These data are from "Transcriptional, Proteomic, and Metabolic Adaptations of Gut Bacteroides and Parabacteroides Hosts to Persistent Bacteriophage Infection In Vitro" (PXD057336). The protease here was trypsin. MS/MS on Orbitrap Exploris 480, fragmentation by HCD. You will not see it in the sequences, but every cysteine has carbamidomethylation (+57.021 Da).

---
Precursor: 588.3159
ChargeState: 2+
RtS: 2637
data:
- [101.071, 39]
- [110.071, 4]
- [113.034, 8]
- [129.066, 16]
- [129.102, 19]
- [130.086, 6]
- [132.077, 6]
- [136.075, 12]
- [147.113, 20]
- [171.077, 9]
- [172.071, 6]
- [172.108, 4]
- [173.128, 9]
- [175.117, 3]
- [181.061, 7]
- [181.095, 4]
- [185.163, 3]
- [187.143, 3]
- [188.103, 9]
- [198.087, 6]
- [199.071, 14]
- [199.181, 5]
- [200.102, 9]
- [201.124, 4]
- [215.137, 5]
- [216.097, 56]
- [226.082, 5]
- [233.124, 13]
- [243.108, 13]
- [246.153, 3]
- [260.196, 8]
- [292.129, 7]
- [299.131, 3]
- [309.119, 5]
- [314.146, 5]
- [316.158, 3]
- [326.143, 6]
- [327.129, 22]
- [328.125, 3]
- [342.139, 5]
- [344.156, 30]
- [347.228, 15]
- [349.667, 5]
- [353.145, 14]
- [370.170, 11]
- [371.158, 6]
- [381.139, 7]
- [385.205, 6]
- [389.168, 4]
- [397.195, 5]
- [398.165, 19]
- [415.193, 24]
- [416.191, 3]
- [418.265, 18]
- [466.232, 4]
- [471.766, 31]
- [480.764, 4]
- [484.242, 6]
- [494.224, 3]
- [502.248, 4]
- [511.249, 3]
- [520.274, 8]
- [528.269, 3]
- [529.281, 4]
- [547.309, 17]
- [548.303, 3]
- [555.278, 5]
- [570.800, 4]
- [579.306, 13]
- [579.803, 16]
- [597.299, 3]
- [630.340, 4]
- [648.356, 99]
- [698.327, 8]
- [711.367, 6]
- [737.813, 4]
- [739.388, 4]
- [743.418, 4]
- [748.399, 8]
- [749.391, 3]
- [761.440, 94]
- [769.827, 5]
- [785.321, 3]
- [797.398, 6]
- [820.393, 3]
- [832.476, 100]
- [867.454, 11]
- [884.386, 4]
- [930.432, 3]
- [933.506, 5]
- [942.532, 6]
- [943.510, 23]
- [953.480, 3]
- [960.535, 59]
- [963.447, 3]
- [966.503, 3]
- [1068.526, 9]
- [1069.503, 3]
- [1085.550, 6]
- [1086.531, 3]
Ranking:
1. TNQAITEASIK	0.99
Chemical formula: C49H86N14O19; Monoisotopic mass: 1174.6194 Da; Backbone bonds with an ion: 9 of 10; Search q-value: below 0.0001; Measured neutral mass: 1174.617 Da; Order not shown by the fragments: T1-N2
Labelled peaks:
Imm-Q: 101.07
y1-H2O: 129.10
y1-NH3: 130.09
y1: 147.11
internal QA-CO: 172.11
internal IT-CO: 187.14
a2: 188.10
b2-H2O: 198.09
b2-NH3: 199.07
internal QA: 200.10
internal IT: 215.14
b2: 216.10
internal NQ: 243.11
y2: 260.20
internal NQA: 314.15
a3: 316.16
b3-H2O: 326.14
b3-NH3: 327.13
b3: 344.16
y3: 347.23
internal TEAS: 389.17
b4-NH3: 398.17
b4: 415.19
y4: 418.27
y9-H2O^2: 471.77
b5-NH3: 511.25
y10-NH3^2: 529.28
y5: 547.31
parent-H2O^2: 579.31
parent-NH3^2: 579.80
y6-H2O: 630.34
y6: 648.36
y7: 761.44
y8: 832.48
y9-H2O: 942.53
y9-NH3: 943.51
y9: 960.54
Apparently also in the isolation window: SLVHNM[Oxidation]VVGVSEGYKK/3 at m/z 588.31, with b2 201.12, b6 698.33, y6 711.37, b7 797.40, y8 867.45, b9 953.48